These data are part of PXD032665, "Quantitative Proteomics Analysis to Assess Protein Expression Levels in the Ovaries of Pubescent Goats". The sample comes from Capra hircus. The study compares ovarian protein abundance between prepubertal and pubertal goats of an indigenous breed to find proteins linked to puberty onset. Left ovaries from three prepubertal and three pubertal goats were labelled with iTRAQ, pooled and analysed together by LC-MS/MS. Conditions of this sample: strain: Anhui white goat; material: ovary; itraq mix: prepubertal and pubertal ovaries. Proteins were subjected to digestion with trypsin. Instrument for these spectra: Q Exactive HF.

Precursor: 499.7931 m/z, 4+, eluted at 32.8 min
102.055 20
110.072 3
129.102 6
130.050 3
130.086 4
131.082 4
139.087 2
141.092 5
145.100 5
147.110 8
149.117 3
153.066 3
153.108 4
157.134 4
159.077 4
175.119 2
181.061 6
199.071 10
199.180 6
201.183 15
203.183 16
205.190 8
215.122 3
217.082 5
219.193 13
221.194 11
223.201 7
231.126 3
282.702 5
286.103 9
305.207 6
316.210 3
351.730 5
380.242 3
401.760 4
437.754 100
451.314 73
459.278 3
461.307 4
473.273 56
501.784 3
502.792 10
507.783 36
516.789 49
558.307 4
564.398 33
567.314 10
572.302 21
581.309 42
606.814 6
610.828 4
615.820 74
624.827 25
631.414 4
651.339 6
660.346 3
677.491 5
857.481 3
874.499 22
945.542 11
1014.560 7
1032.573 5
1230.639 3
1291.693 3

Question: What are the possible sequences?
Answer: [iTRAQ8plex]-RAVAGDASESALLK[iTRAQ8plex] 99%

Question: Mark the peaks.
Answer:
451.314,y1
564.398,y2
282.702,y2^2+
677.491,y3
461.307,b1
631.414,b3
316.210,b3^2+
351.730,b4^2+
380.242,b5^2+
874.499,b6
437.754,b6^2+
945.542,b7
473.273,b7^2+
1032.573,b8
516.789,b8^2+
581.309,b9^2+
624.827,b10^2+
660.346,b11^2+
610.828,y9-NH3^2+
857.481,b6-NH3
1014.560,b8-H2O
507.783,b8-H2O^2+
572.302,b9-H2O^2+
1230.639,b10-H2O
615.820,b10-H2O^2+
651.339,b11-H2O^2+
131.082,AS-CO internal
159.077,AS internal
199.071,SE-H2O internal
217.082,SE internal
102.055,immonium E